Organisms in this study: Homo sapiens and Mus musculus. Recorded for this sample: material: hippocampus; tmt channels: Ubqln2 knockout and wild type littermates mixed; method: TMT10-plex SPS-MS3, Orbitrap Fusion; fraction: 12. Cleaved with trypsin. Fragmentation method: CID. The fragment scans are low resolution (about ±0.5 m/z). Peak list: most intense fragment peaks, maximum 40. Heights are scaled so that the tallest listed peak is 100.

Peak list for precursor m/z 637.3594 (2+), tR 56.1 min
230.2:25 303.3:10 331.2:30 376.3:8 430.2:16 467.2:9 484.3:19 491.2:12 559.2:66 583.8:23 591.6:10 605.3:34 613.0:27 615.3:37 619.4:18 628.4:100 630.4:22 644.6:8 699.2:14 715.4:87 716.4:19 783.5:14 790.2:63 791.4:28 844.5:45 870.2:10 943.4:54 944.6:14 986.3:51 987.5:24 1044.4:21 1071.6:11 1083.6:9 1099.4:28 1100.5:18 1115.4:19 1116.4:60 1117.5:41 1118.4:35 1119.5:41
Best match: [TMT6plex]-TVEAC[Carbamidomethyl]PVIR, 99%
Calculated monoisotopic mass: 1272.7063 Da
Error: -1.6 ppm
Share of listed intensity explained: 57%
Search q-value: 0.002
Species: Mus musculus
Precursor neutral mass: 1272.704 Da
Peaks accounted for:
303.3,a1
331.2,b1
430.2,b2
467.2,y4-NH3
484.3,y4
559.2,b3
628.4,p-H2O++
630.4,b4
715.4,y6
716.4,y6 isotope
790.2,b5
844.5,y7
943.4,y8
944.6,y8 isotope
986.3,b7
987.5,b7 isotope
1099.4,b8
1100.5,b8 isotope